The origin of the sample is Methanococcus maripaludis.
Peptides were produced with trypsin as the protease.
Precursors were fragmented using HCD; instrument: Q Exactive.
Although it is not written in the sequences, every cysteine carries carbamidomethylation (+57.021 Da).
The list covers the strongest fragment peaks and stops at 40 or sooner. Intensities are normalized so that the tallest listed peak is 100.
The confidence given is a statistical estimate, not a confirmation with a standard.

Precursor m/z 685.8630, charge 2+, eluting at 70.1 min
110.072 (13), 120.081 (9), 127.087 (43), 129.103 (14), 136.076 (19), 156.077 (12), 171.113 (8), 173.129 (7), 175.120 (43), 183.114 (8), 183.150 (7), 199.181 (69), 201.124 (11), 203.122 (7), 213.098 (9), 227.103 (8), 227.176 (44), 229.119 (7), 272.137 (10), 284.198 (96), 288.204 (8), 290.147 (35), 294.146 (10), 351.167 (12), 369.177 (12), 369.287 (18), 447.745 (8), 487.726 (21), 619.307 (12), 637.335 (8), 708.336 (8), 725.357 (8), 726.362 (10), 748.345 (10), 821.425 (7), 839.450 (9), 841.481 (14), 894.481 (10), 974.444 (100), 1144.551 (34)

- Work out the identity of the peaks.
  y1 (175.12); y2 (290.15); y5 (619.31); y6 (748.35); y8 (974.44); y8^2 (487.73); y10 (1144.55); b2 (227.18); b3 (284.20); y2-18 (272.14); a2 (199.18); int(IG) (171.11); int(PE) (227.10)

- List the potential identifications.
  IIGLPEELTDDR (secure)

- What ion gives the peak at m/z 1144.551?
  That peak, m/z 1144.551, is y10: the last 10 residues (GLPEELTDDR), charge 1+.

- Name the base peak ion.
  The ion at m/z 974.444 is y8, corresponding to the last 8 residues (PEELTDDR), charge 1+.